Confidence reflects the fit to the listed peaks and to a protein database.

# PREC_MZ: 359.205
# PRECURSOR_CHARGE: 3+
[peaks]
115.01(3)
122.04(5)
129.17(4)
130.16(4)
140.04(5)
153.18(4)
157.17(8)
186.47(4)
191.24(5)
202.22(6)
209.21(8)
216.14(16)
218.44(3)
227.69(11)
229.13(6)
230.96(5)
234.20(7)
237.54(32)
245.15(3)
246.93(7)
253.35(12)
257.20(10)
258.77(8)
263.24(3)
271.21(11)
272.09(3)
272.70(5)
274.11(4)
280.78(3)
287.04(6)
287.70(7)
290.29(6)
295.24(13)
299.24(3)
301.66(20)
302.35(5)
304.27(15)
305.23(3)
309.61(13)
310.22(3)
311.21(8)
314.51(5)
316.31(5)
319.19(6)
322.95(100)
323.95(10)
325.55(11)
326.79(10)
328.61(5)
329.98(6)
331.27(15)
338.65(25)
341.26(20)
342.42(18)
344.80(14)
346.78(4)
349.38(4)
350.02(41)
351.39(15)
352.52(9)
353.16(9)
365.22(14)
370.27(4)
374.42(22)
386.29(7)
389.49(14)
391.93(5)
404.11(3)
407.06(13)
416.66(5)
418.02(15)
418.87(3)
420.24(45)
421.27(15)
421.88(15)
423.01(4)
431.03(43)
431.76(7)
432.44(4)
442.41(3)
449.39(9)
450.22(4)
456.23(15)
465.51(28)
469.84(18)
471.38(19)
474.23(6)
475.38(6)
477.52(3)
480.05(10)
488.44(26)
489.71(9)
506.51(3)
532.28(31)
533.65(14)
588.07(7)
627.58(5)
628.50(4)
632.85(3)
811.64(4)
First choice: HVGHLGGALSK (99%)
PTMs: none | Molecular formula: C47H78N16O13 | Matched intensity: 33% | Bond coverage: 8 of 10 | Precursor neutral mass: 1074.593 Da | Residues whose order the peaks leave open: G3-H4
Annotated peaks:
ion	m/z
y2	234.20
y4	418.02
y6	532.28
y7++	322.95
y9++	420.24
y10++	469.84
b4	431.03
b8++	365.22
b9++	421.88
b10++	465.51
b10-H2O++	456.23
b4++ or y2-H2O	216.14
precursor-H2O+++	353.16
y4 isotope	418.87

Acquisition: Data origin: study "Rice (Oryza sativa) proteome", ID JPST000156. The sample derives from Oryza sativa. Conditions of this sample: material: undifferentiated cultured cells; extract: tryptic digest; fraction: IEF fraction 4. Digest: trypsin. Instrument | LTQ Orbitrap. Fragment tolerance: 0.5 m/z.